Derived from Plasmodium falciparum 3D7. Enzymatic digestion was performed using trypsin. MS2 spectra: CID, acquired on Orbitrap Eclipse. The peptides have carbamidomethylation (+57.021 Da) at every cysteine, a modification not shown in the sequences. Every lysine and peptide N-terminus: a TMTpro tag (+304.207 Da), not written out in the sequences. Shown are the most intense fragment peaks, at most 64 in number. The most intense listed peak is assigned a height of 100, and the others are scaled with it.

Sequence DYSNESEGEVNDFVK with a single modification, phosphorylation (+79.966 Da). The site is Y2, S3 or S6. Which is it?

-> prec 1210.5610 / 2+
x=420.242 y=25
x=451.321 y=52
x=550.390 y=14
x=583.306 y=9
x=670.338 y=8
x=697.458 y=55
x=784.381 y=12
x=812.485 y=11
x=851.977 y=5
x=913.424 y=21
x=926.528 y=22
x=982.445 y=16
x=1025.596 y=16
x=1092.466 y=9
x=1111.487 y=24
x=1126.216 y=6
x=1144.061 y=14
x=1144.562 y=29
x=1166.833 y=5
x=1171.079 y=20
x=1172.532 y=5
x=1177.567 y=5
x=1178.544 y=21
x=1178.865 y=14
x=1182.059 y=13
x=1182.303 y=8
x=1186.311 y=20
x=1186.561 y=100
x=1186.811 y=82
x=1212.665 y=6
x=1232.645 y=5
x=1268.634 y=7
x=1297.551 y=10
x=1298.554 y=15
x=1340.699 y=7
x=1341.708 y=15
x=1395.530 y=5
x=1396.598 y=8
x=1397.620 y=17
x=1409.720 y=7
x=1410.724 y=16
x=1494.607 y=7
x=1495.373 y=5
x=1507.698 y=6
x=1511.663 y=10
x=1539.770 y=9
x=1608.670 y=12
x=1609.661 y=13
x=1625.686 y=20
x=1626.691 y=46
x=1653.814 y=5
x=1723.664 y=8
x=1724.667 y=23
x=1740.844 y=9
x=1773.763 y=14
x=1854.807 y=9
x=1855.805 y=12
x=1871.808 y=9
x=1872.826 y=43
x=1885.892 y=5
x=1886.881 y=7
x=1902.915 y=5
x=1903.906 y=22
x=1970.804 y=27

The modification sits at S6, so the peptide is DYSNES(+79.97)EGEVNDFVK. Placement on S6 fits b3 at 670.338, b4 at 784.381 and b5 at 913.424; placement on S3 does not. On the basis of b2 at 583.306, b4 at 784.381 and b5 at 913.424, the site that fits is S6, not Y2.

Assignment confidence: almost certain
Assignments:
y1 +K: 451.321
y2 +V: 550.390
y3 +F: 697.458
y4 +D: 812.485
y5 +N: 926.528
y6 +V: 1025.596
y9 +EGE: 1340.699
y10 +S(+79.97): 1507.698
b1 +D: 420.242
b2 +Y: 583.306
b3 +S: 670.338
b4 +N: 784.381
b5 +E: 913.424
b9: 1395.530
b10 +V: 1494.607
b12 +ND: 1723.664
y10-H3PO4: 1409.720
y14-H3PO4: 1902.915
b6-H3PO4: 982.445
b7-H3PO4: 1111.487
b9-H3PO4: 1297.551
b12-H3PO4: 1625.686
b9-H3PO4 13C: 1298.554